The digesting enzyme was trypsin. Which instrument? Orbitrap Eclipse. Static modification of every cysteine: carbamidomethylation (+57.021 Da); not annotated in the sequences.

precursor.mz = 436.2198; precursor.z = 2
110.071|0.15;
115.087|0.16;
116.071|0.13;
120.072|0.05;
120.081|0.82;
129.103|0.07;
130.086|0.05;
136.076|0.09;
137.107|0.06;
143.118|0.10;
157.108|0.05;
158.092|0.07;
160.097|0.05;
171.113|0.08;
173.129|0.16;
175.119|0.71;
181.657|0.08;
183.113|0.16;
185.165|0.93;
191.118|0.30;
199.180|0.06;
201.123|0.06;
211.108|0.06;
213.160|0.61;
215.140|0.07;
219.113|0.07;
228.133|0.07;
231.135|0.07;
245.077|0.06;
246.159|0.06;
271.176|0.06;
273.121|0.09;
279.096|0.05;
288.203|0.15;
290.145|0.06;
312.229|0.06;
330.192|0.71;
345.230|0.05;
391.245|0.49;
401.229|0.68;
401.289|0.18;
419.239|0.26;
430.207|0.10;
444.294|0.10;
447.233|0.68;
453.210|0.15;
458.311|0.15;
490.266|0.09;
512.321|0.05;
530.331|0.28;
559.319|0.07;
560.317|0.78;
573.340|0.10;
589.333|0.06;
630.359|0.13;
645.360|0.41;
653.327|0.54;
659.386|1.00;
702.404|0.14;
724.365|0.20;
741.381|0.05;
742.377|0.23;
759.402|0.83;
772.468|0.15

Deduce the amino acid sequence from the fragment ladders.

Charge 2+ and m/z 436.2198 put the neutral mass of the precursor at 870.425 Da.

y series read C-terminus first; origin at water plus a proton (19.018):
y1 175.119: +156.101 = R
y2 290.145: +115.026 = D
y3 453.210: +163.065 = Y
y5 653.327: +200.117 = a gap (could be L/I + S, or T + V, in either order)
y6 724.365: +71.038 = A
From the final y ion to the whole peptide (MH+): 147.07 = F

Putting the steps together: FA<gap 200.117>YDR. This is not a full sequence.

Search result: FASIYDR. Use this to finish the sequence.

SI weighs 200.116, for the gap of 200.117.
The peptide's calculated mass is 870.424 Da.

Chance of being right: 0.99
Fragment annotation: [(120.08, "Imm-F"), (136.08, "Imm-Y"), (157.11, "y1-H2O"), (158.09, "y1-NH3"), (175.12, "y1"), (191.12, "a2"), (219.11, "b2"), (273.12, "y2-NH3"), (290.15, "y2"), (453.21, "y3"), (653.33, "y5"), (724.37, "y6")]
Further peaks fit a co-eluting peptide: VLVIGSGAR (2+), giving b2 213.16, y2 246.16, b3 312.23, y5 447.23, y6 560.32, y7 659.39, y8 772.47